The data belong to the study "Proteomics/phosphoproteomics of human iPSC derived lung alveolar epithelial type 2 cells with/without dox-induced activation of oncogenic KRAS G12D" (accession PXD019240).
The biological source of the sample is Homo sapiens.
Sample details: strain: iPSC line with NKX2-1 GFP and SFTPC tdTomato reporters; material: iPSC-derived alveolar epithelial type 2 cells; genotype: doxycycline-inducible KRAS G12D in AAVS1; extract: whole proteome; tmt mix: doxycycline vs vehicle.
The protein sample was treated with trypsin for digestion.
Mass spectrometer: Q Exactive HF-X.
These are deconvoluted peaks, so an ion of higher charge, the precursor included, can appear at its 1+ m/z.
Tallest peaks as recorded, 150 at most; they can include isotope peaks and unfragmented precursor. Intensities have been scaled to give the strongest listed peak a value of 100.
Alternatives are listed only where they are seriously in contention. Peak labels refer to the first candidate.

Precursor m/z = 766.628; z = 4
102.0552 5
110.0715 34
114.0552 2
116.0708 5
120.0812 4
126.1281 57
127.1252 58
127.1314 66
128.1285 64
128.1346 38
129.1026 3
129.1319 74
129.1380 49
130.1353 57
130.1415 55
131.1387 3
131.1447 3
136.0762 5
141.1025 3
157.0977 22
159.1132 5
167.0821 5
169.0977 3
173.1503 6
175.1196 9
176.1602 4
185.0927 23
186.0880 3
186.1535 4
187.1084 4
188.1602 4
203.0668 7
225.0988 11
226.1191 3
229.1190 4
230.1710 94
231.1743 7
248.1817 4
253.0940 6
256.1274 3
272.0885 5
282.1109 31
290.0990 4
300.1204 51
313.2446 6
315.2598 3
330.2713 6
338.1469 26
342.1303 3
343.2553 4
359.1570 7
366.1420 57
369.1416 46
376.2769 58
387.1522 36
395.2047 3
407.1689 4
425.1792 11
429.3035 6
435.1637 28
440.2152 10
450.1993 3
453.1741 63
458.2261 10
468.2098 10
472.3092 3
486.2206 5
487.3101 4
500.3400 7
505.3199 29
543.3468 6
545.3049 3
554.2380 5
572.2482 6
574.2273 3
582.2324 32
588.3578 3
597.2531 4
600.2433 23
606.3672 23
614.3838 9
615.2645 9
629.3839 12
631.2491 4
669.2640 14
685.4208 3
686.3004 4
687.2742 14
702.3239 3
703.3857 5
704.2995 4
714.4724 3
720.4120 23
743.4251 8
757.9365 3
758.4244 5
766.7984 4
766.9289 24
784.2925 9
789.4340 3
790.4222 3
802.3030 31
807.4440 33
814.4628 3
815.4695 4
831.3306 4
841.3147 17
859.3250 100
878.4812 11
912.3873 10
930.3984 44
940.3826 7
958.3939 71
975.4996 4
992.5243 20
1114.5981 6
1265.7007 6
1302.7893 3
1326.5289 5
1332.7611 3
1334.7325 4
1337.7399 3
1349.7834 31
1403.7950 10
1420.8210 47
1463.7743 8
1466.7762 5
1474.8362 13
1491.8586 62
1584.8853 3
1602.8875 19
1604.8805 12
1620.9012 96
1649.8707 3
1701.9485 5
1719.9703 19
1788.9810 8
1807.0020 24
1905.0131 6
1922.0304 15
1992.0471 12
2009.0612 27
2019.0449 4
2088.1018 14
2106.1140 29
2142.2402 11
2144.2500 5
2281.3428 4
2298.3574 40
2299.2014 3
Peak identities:
376.28: y(1)
505.32: y(2)
606.37: y(3)
720.41: y(4)
807.44: y(5)
878.48: y(6)
992.52: y(7)
1349.78: y(8)
1420.82: y(9)
1491.86: y(10)
1620.90: y(11)
1719.97: y(12)
1807.00: y(13)
1922.03: y(14)
2009.06: y(15)
2106.11: y(16)
114.06: b(1)
366.14: b(3)
453.17: b(4)
600.24: b(5)
687.27: b(6)
802.30: b(7)
859.33: b(8)
958.39: b(9)
487.31: y(2)-18
588.36: y(3)-18
703.39: y(4)-17
789.43: y(5)-18
790.42: y(5)-17
975.50: y(7)-17
1332.76: y(8)-17
1403.80: y(9)-17
1474.84: y(10)-17
1602.89: y(11)-18
1701.95: y(12)-18
1788.98: y(13)-18
1905.01: y(14)-17
1992.05: y(15)-17
2088.10: y(16)-18
435.16: b(4)-18
582.23: b(5)-18
669.26: b(6)-18
784.29: b(7)-18
841.31: b(8)-18
940.38: b(9)-18
1326.53: b(13)-18
338.15: a(3)
425.18: a(4)
572.25: a(5)
831.33: a(8)
930.40: a(9)
129.10: GV-28 internal
157.10: GV internal
159.11: SV-28 internal
167.08: PS-18 internal
169.10: SV-18 internal
185.09: PS internal
186.09: NA internal
187.11: SV internal
203.07: SD internal
225.10: HS internal
229.12: VE internal
253.09: DH internal
272.09: SDS-18 internal
282.11: PSD-18 internal
290.10: SDS internal
300.12: PSD internal
359.16: SDGV internal
387.15: PSDS internal
429.30: AK[+229.1629] internal
472.31: K[+229.1629]N internal
486.22: PSDSV internal
500.34: AAK[+229.1629] internal
543.35: AK[+229.1629]N internal
614.38: AAK[+229.1629]N internal
615.26: PSDSVE internal
629.38: EAAK[+229.1629] internal
102.06: E immonium
110.07: H immonium
120.08: F immonium
230.17: tag ion
126.13: reporter ion
127.13: reporter ion
127.13: reporter ion
128.13: reporter ion
128.13: reporter ion
129.13: reporter ion
129.14: reporter ion
130.14: reporter ion
130.14: reporter ion
131.14: reporter ion
131.14: reporter ion
231.17: tag ion isotope
Putative IDs: {"[+42.0106]-ADHSFSDGVPSDSVEAAK[+229.1629]NASNTEK[+229.1629]": 0.99}
Elemental formula: C123[13C]8H205N33[15N]2O49
Monoisotopic mass: 3062.4834 Da
Explained intensity: 85%
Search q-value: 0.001
Taxon: Homo sapiens
Stretches of unproven order: D2-H3